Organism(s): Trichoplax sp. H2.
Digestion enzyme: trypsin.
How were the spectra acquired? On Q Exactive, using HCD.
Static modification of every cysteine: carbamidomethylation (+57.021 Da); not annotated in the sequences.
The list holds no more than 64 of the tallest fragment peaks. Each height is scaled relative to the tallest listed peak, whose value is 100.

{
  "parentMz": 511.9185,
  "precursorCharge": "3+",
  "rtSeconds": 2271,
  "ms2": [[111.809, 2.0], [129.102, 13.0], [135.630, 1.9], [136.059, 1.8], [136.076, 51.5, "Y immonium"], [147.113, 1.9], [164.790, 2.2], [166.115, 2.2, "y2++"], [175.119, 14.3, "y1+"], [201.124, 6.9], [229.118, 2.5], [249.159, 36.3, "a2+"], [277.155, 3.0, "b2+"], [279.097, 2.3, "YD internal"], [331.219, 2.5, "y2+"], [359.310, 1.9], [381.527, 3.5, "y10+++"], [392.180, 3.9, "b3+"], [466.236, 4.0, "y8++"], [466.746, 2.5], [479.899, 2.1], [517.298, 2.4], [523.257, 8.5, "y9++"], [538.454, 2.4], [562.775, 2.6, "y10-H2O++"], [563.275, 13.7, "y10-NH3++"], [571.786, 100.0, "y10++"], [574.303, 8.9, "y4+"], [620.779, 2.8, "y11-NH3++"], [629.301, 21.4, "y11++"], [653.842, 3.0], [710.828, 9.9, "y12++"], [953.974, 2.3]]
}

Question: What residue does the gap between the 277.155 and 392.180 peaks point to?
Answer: Gap: 115.025 | Match: aspartate (D) | Residue mass: 115.027

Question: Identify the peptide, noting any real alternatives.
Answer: {"LYDPNGGKDNERR": 0.99}